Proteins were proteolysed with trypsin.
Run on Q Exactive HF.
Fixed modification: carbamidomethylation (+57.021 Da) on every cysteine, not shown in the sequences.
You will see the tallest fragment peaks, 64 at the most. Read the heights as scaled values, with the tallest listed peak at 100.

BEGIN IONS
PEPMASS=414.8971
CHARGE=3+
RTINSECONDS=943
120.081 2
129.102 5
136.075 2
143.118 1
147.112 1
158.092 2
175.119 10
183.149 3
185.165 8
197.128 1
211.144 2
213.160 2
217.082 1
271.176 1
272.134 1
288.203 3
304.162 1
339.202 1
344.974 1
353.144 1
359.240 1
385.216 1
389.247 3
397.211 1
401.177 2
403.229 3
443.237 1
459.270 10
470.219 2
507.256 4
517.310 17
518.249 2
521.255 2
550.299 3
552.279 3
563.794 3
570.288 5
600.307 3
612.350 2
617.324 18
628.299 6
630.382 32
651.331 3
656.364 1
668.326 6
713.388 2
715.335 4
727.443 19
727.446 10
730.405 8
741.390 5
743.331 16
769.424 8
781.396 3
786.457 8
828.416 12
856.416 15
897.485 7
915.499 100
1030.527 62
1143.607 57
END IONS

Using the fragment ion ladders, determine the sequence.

In neutral form, the 3+ precursor at m/z 414.8971 has a mass of 1241.669 Da.

y series, read from the C-terminus, starting from water plus a proton (19.018):
y1 175.119: +156.101 = R
y2 288.203: +113.084 = L/I
y ion 786.457: +498.254 = unidentified residues
y ion 915.499: +129.042 = E
y ion 1030.527: +115.028 = D
y ion 1143.607: +113.080 = L/I
Step from the last y ion to MH+: 99.07 = V

Sequence with mass gaps: VLDE<498.254>LR. Mass does not tell L from I, so L stands for either.

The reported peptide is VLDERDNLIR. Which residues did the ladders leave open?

498.254 Da is RDNL, whose residues add up to 498.255.
Peptide mass: 1241.673 Da (calculated).

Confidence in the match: 99%
Fragment matches: {"158.092": "y1-NH3", "175.119": "y1", "185.165": "a2", "213.160": "b2", "271.176": "y2-NH3", "272.134": "internal-RD", "288.203": "y2", "385.216": "y6-NH3^2+", "401.177": "internal-DER", "507.256": "y8-NH3^2+", "563.794": "y9-NH3^2+", "612.350": "y5-H2O", "769.424": "y6-NH3", "786.457": "y6", "897.485": "y7-H2O", "915.499": "y7", "1030.527": "y8", "1143.607": "y9"}